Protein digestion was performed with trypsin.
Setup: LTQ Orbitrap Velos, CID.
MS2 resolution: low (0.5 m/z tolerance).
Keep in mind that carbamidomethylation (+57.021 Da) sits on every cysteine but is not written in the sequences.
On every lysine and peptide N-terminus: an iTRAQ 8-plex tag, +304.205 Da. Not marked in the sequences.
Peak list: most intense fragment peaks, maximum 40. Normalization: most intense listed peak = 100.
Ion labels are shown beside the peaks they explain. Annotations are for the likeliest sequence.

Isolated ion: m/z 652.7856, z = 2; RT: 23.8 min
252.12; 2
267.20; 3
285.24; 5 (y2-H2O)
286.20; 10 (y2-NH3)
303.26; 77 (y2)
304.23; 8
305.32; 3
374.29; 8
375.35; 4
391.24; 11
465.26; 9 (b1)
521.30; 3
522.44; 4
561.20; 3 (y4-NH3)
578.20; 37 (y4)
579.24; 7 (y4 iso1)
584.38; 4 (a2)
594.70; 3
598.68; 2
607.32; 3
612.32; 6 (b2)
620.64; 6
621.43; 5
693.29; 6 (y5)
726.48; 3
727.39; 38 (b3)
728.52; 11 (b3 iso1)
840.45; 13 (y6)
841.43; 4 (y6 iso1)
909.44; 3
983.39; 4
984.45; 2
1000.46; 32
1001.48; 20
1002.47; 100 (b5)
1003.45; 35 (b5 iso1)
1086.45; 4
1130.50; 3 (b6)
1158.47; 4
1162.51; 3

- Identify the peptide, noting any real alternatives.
  CFDCDQR, 0.99

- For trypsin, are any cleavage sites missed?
  No site was missed.

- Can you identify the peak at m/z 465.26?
  Ion: b1. m/z: 465.26. Corresponds to the first residue (C), charge 1+.

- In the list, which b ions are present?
  b1, b2, b3, b5 and b6.

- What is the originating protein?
  Arf-GAP domain and FG repeat-containing protein 1 (Agfg1, Q4KLH5, Rattus norvegicus), residues 29 to 35.